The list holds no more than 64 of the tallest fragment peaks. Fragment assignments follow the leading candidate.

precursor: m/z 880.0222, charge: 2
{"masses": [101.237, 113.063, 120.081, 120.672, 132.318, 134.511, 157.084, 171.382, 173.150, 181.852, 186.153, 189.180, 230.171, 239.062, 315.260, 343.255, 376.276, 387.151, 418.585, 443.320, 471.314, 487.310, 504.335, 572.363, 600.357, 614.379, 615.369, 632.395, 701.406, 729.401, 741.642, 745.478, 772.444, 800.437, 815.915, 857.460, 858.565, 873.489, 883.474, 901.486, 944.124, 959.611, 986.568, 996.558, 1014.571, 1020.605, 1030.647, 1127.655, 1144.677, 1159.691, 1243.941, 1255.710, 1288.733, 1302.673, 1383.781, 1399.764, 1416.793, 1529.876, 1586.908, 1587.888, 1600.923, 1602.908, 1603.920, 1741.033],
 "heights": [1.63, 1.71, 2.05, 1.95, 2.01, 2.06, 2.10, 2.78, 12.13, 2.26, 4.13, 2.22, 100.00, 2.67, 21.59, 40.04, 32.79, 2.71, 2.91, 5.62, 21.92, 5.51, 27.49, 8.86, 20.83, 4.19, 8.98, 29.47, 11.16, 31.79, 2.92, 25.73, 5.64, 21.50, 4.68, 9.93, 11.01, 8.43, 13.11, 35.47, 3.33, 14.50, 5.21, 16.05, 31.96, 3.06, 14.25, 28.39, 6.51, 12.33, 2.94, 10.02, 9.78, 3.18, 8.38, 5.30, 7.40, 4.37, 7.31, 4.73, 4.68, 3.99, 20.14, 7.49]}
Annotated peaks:
230.171 → whole tag
343.255 → b1
901.486 → b6
376.276 → y1
1014.571 → b7
729.401 → b4
632.395 → y3
1127.655 → b8
504.335 → y2
745.478 → y4
471.314 → b2
315.260 → a1
800.437 → b5
600.357 → b3
996.558 → b7-H2O
959.611 → y6
1030.647 → y7
883.474 → b6-H2O
1159.691 → y8
701.406 → a4
858.565 → y5
1255.710 → b9
1288.733 → y9
615.369 → y3-NH3
572.363 → a3
873.489 → a6
1383.781 → b10
1416.793 → y10
772.444 → a5
443.320 → a2
487.310 → y2-NH3
1399.764 → y10-NH3
986.568 → a7
387.151 → int(QEE)
Ranked matches:
1. (tmt)-LQEEATLLQQK(tmt) | 99%
Modifications: a TMT 6/10/11-plex tag on the N-terminus and a TMT 6/10/11-plex tag on K11; Precursor error: +0.3 ppm; Bonds covered: 10 of 10; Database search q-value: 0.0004; Neutral mass: 1758.030 Da

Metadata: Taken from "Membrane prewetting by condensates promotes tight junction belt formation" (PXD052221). Source organism: Canis lupus familiaris. Conditions of this sample: strain: MDCK-II. The peptides result from digestion with trypsin. Spectrometer: Orbitrap Fusion Lumos.